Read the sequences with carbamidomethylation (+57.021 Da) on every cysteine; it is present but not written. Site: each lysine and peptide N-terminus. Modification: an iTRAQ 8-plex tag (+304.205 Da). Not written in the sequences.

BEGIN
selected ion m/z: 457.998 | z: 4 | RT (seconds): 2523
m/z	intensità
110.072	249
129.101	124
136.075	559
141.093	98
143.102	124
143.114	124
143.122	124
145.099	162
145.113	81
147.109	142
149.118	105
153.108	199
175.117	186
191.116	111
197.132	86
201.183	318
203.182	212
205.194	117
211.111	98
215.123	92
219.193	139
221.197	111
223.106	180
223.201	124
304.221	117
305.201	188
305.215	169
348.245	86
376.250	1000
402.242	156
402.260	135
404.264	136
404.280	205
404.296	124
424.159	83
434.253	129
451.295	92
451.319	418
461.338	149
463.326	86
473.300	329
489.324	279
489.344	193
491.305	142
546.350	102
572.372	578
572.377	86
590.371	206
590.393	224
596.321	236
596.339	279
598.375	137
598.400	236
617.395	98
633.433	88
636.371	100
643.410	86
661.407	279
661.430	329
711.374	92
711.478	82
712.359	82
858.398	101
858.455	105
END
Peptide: VSYFAVFDGHGGIR
Chance of being right: 0.90
Mods: only the fixed ones
Elemental formula: C78[13C]7H125N22[15N]O22
Monoisotopic mass: 1827.9575 Da
Bonds covered: 5 of 13
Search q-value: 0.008
Source protein: PPM-type phosphatase domain-containing protein (ILKAP, A0ABI7WYL4)
Protein positions: 218-231
Residues the ladder does not order: Y3-D8, G9-H10, G11-I13
Peak annotations:
110.07  immonium H
136.08  immonium Y
175.12  y1
402.24  y4
404.28  b1
473.30  b2-H2O
491.31  b2
596.32  y6

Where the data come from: Origin (species): Felis catus. Recorded for this sample: time: 7 days post-infection. The digest was prepared with trypsin. For these measurements the instrument was TripleTOF 5600.